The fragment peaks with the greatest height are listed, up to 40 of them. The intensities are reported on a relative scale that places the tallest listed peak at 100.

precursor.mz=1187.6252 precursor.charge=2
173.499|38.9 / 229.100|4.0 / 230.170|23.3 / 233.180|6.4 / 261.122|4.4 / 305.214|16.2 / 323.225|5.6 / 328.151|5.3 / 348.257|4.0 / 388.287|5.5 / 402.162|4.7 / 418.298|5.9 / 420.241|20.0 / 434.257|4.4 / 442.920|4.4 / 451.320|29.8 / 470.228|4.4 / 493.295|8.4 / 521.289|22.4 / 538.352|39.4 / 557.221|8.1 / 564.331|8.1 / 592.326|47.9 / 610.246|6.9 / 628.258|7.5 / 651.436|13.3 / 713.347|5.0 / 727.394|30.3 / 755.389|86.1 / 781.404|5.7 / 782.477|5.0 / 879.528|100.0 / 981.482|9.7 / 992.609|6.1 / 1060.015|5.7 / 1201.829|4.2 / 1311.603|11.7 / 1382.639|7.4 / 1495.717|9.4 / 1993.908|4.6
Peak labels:
mz,ion
879.528,y5
755.389,b4
592.326,b3
538.352,y2
727.394,a4
451.320,y1
521.289,b2
420.241,b1
305.214,tag ion
651.436,y3
1311.603,b9
981.482,b6
1495.717,b11
493.295,a2
557.221,internal-PETND
564.331,a3
628.258,internal-PETNDA
1382.639,b10
992.609,y6
328.151,internal-PET
782.477,y4
402.162,internal-TNDA
261.122,internal-YP
229.100,internal-PM
Best candidate: (tmtpro)-DTAYPETNDAIPMISK(tmtpro)
How sure: 0.99
Could also be: none close
Molecular formula: C92[13C]14H170N20[15N]4O34S | Theoretical neutral mass: 2373.2383 Da | Mass error: -1.0 ppm | Matched intensity: 79% | Cleavages seen: 12 of 15 | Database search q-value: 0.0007

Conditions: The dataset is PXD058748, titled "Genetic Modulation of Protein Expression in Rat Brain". Organism: Rattus norvegicus. Digestion was done with trypsin. The instrument was Orbitrap Fusion, and the fragmentation method was HCD.